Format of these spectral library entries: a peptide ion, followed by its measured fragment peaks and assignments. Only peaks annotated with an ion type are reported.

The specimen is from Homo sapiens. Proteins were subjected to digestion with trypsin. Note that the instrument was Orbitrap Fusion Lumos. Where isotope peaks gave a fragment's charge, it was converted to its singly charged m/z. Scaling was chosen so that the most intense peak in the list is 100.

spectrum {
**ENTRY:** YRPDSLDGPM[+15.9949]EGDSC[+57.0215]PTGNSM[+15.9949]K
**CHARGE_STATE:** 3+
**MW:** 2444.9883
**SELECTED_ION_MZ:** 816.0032
m/z | int | Ion
----- | ----- | -----
129.103 | 8 | y1-H2O
136.076 | 8 | Imm-Y
147.113 | 8 | y1
303.146 | 26 | b2-NH3
317.185 | 10 | y3-CH4SO
320.173 | 21 | b2
375.677 | 13 | y7++
488.250 | 8 | y5-CH4SO
532.250 | 10 | b4
552.248 | 15 | y5
653.294 | 17 | y6
686.350 | 47 | y7-CH4SO
750.348 | 88 | y7
847.399 | 100 | b7
886.415 | 10 | b8-H2O
904.421 | 86 | b8
910.381 | 14 | y8
}
Conf.: very strong